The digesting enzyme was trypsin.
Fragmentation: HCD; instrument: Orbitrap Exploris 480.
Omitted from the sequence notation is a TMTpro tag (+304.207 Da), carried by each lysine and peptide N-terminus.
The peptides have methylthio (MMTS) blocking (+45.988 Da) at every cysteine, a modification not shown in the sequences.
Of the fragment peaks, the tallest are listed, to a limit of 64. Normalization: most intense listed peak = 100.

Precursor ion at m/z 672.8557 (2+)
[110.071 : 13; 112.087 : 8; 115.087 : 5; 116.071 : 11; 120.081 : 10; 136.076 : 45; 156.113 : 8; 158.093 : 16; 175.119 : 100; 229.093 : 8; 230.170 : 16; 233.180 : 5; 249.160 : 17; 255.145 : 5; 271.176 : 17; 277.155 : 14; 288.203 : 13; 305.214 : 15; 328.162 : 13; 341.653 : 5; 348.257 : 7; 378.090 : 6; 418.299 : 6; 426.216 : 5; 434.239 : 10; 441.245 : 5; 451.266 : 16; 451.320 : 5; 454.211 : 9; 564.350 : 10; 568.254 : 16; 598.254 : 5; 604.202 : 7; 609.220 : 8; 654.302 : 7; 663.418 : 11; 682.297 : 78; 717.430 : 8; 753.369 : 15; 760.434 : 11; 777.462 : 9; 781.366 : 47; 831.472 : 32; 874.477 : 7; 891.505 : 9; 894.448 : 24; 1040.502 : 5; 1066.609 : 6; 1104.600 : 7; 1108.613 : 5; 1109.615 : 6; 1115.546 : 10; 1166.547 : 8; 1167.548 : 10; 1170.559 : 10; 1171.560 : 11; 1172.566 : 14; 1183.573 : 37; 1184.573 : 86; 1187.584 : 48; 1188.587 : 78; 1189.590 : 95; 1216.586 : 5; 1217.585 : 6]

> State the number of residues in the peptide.
Number of residues: 8.

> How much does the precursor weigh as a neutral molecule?
Taking the proton mass 1.00728 off the m/z and then multiplying by 2 gives 1343.697 Da.

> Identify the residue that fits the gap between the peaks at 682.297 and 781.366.
A gap of 99.069 fits valine (V), residue mass 99.068.

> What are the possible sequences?
CNNVLYIR
How sure: 99%

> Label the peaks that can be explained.
immonium R-NH3 112.087; immonium Y 136.076; y1-NH3 158.093; y1 175.119; internal NN 229.093; internal LY-CO 249.160; y2-NH3 271.176; internal LY 277.155; y2 288.203; whole tag 305.214; internal NNV 328.162; a1 426.216; y3-NH3 434.239; internal NNVL 441.245; y3 451.266; b1 454.211; y4 564.350; b2 568.254; a3 654.302; y5 663.418; b3 682.297; a4 753.369; y6-NH3 760.434; y6 777.462; b4 781.366; y7-NH3 874.477; y7 891.505; b5 894.448

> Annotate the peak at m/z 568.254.
What appears at m/z 568.254 is b2, namely the first 2 residues (CN), charge 1+.

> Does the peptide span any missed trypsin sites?
Zero.